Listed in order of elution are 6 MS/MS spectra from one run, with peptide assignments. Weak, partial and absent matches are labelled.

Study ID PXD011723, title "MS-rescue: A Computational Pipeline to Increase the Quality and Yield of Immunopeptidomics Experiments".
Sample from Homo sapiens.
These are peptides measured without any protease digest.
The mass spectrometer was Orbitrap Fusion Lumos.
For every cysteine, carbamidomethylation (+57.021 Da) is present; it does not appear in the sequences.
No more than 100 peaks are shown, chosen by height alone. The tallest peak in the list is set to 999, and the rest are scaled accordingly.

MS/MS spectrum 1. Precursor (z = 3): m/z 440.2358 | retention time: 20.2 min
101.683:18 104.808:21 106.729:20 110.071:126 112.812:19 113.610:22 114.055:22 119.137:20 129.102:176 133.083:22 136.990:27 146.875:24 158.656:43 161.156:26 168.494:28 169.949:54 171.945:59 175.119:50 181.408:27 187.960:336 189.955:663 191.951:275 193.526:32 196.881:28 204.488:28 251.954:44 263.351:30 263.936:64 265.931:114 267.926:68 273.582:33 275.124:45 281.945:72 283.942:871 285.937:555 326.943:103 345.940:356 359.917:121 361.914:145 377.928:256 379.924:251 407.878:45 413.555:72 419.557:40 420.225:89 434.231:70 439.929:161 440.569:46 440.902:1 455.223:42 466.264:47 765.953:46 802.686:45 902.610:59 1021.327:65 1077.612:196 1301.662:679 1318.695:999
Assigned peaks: -
Proposed peptide: no peptide assigned

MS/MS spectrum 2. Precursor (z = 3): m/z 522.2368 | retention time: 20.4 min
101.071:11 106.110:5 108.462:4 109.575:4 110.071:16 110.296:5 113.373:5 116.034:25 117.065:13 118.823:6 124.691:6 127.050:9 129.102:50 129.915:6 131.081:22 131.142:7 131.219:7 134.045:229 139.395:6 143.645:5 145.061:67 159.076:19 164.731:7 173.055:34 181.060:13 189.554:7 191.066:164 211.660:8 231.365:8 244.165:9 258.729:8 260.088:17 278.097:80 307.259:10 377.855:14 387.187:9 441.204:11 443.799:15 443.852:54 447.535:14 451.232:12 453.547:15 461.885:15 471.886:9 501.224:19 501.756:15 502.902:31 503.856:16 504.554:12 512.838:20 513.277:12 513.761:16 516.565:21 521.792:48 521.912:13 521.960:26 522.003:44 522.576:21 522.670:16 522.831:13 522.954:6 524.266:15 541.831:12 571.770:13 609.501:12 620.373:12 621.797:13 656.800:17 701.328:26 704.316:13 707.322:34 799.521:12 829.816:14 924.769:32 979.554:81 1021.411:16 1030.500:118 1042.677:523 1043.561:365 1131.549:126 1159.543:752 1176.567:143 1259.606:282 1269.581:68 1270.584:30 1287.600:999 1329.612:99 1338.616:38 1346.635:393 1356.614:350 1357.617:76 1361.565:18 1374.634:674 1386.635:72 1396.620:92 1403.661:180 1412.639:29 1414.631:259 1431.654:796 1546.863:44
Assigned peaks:
- 101.071: immonium Q
- 116.034: y1-H2O
- 117.065: internal-SG-CO
- 127.050: internal-SG-H2O
- 131.081: a2
- 134.045: y1
- 145.061: internal-SG
- 159.076: b2
- 173.055: y2-H2O
- 191.066: y2
- 260.088: y3-H2O
- 278.097: y3
- 451.232: b8^2+
- 516.565: precursor-NH3^3+
- 707.322: b13-H2O^2+
- 1030.500: b9
- 1131.549: a10
- 1159.543: b10
- 1259.606: a11
- 1269.581: b11-H2O
- 1270.584: b11-H2O iso1
- 1287.600: b11
- 1346.635: a12
- 1356.614: b12-H2O
- 1357.617: b12-H2O iso1
- 1374.634: b12
- 1403.661: a13
- 1414.631: b13-NH3
- 1431.654: b13
Proposed peptide: SASRQTRNEEQSGD, probability 95%

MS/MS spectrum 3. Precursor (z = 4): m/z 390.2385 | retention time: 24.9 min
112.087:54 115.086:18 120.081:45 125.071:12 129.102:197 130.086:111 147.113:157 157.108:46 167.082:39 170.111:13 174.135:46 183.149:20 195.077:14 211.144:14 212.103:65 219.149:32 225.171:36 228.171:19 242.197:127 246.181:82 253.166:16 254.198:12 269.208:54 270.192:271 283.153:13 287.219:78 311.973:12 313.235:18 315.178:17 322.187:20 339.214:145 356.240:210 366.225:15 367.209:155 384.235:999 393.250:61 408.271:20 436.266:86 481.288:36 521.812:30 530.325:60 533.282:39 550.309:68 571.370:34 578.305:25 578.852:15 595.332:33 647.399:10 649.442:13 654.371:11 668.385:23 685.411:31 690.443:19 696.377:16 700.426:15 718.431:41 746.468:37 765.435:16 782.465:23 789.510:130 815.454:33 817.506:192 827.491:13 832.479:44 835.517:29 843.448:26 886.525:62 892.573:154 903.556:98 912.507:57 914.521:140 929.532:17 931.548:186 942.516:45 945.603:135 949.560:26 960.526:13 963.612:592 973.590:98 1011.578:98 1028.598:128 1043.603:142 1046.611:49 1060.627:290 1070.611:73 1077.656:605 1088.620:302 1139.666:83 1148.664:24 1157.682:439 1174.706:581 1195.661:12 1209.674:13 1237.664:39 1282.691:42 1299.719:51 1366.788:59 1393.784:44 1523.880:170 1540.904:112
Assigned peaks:
- 112.087: immonium R-NH3
- 120.081: immonium F
- 129.102: y1-H2O
- 130.086: y1-NH3
- 147.113: y1
- 212.103: internal-NP
- 228.171: y2-H2O
- 242.197: a2
- 246.181: y2
- 253.166: b2-NH3
- 270.192: b2
- 315.178: internal-ASR
- 356.240: a3
- 366.225: b3-H2O
- 367.209: b3-NH3
- 384.235: b3
- 393.250: y3
- 481.288: b4
- 530.325: y9-H2O^2+
- 578.305: b5-NH3
- 578.852: y10-H2O^2+
- 595.332: b5
- 649.442: y5
- 654.371: internal-PNASRK
- 892.573: y7
- 945.603: y8-H2O
- 963.612: y8
- 1060.627: y9-NH3
- 1077.656: y9
- 1148.664: b10-NH3
- 1157.682: y10-NH3
- 1174.706: y10
Proposed peptide: RLNPNASRKKFVK, probability 98%

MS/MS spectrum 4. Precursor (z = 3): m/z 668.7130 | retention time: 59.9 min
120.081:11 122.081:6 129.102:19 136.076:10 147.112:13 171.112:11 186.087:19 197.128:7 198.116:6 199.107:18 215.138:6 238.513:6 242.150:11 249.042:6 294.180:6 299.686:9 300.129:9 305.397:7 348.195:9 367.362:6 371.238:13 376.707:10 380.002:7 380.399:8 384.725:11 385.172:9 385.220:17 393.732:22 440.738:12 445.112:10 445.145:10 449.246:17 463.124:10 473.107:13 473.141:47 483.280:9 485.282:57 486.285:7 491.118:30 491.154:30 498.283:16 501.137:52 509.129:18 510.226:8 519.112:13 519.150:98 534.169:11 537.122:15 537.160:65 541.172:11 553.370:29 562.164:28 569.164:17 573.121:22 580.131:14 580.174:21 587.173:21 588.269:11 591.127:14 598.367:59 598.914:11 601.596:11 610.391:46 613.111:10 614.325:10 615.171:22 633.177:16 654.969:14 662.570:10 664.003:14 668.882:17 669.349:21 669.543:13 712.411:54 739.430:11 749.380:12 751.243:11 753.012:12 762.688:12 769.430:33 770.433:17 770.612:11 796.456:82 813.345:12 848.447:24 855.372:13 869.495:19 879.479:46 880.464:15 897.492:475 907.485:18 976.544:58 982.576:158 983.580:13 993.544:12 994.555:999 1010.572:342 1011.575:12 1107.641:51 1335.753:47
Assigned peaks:
- 129.102: y1-H2O
- 147.112: y1
- 171.112: internal-PT-CO
- 186.087: internal-GQ
- 197.128: internal-TL-H2O
- 199.107: internal-PT
- 215.138: internal-TL
- 242.150: internal-QI
- 299.686: b5^2+
- 300.129: internal-NGQ
- 348.195: b6-NH3^2+
- 371.238: b3
- 376.707: b7-NH3^2+
- 385.172: internal-PTGE
- 385.220: b7^2+
- 440.738: b8-NH3^2+
- 449.246: b8^2+
- 485.282: b4
- 486.285: b4 iso1
- 553.370: y5
- 598.367: b5
- 610.391: y6
- 712.411: b6
- 739.430: y7
- 769.430: b7
- 770.433: b7 iso1
- 796.456: y8
- 869.495: a8
- 879.479: b8-H2O
- 880.464: b8-NH3
- 897.492: b8
- 976.544: y10-H2O
- 982.576: a9
- 983.580: a9 iso1
- 993.544: b9-NH3
- 994.555: y10
- 1010.572: b9
- 1011.575: b9 iso1
Proposed peptide: RTLNINGQIPTGEGPPLVK, probability 98%

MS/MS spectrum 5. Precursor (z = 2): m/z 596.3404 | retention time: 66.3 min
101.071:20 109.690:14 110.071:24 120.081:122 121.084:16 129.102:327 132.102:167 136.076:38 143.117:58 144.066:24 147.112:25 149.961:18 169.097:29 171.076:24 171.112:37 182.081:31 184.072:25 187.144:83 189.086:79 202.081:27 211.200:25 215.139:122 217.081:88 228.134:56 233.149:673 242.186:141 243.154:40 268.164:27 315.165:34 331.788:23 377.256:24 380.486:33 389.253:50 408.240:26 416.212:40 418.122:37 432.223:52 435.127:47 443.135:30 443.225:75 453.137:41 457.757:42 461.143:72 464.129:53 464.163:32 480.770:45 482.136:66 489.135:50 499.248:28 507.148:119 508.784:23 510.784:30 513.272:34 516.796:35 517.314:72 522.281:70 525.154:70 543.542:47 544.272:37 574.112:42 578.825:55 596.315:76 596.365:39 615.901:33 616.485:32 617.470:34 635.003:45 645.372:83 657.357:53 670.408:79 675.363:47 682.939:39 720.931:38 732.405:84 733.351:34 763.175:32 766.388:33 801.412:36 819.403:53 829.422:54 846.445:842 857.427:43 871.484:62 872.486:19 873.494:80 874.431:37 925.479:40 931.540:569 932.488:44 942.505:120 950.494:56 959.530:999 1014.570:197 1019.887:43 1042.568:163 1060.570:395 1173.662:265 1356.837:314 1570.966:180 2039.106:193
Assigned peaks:
- 101.071: immonium Q
- 120.081: immonium F
- 121.084: immonium F iso1
- 132.102: y1
- 184.072: internal-SN-H2O
- 202.081: internal-SN
- 215.139: y2-H2O
- 228.134: internal-NL
- 233.149: y2
- 242.186: b2
- 315.165: internal-SNL
- 389.253: b3
- 416.212: internal-SNLT
- 517.314: b4
- 522.281: b10-NH3^2+
- 645.372: b6
- 657.357: y7-H2O
- 675.363: y7
- 732.405: b7
- 829.422: b8-NH3
- 846.445: b8
- 931.540: a9
- 932.488: y9-H2O
- 942.505: b9-NH3
- 950.494: y9
- 959.530: b9
- 1042.568: b10-H2O
- 1060.570: b10
Proposed peptide: LKFQGASNLTL, probability 98%

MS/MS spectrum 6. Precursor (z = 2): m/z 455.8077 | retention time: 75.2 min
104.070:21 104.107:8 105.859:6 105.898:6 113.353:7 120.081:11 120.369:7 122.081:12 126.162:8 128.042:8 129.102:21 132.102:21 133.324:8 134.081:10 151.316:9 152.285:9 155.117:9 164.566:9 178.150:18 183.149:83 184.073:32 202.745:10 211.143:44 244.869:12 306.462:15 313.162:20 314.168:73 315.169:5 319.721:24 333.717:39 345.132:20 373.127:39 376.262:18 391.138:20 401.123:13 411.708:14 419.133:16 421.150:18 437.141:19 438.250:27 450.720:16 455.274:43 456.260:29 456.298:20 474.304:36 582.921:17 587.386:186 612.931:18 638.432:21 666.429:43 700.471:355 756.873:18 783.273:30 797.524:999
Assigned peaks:
- 132.102: y1
- 183.149: a2
- 211.143: b2
- 474.304: y4
- 587.386: y5
- 666.429: internal-PLLRSV
- 700.471: y6
- 797.524: y7
Proposed peptide: LPLLRSVL, probability 90%